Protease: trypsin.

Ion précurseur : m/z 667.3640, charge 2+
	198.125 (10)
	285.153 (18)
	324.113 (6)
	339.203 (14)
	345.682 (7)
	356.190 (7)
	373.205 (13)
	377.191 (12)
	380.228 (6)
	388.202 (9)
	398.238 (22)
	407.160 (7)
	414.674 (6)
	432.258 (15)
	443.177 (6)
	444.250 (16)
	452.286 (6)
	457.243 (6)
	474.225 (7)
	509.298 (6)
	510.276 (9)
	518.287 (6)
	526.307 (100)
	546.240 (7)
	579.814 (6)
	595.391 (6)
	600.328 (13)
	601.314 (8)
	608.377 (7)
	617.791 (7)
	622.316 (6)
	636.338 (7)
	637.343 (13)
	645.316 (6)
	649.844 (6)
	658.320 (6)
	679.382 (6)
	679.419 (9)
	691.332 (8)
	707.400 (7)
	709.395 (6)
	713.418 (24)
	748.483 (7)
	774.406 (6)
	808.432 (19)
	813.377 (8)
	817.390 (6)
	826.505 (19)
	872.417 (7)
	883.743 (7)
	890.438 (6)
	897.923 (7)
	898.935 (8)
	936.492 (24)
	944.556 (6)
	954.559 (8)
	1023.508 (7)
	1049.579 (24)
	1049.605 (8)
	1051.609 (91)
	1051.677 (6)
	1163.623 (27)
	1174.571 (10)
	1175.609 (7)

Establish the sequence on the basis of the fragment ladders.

Neutral precursor mass: 1332.713 Da, from m/z 667.3640 at charge 2+.

y series, C-terminal end first, starting from the mass of water plus a proton (19.018):
y 432.258: +413.240 = residues left unassigned
y 707.400: +275.142 = perhaps F + Q, or K + M(+15.99) (order unknown)
y 808.432: +101.032 = T
y 936.492: +128.060 = Q
y 1049.579: +113.087 = L/I
y 1163.623: +114.044 = N
From the end of the y ladder to the whole peptide (MH+): 170.10 = L/I with the terminal +57.02

b ions: N-terminus first, starting mass one proton (1.007):
b2 285.153: +284.146 = perhaps F + H, or Q + R (order unknown)
b3 398.238: +113.085 = L/I
b4 526.307: +128.069 = Q
b6 774.406: +248.099 = perhaps F + T, or M(+15.99) + T (order unknown)

b 774.406 plus y 707.400 differs from the neutral mass plus two protons by 147.08 = F
b 774.406 plus y 432.258 differs from the neutral mass plus two protons by 128.06 = Q

Putting the steps together: (cam)-LNLQTFQ<413.240>. This is not a full sequence. L stands for leucine or isoleucine, which have the same mass.

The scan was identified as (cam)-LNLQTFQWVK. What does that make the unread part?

WVK accounts for the 413.240 gap (calc. 413.243).
Total: 1332.719 Da calculated, 1332.713 Da from the precursor.

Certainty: highly likely
Identified fragments:
m/z 526.307: b4
m/z 1163.623: y9
m/z 936.492: y7
m/z 1049.579: y8
m/z 398.238: b3
m/z 808.432: y6
m/z 285.153: b2
m/z 432.258: y3
m/z 345.682: y5-NH3++
m/z 707.400: y5
m/z 356.190: int(NLQ)
m/z 380.228: b3-H2O
m/z 774.406: b6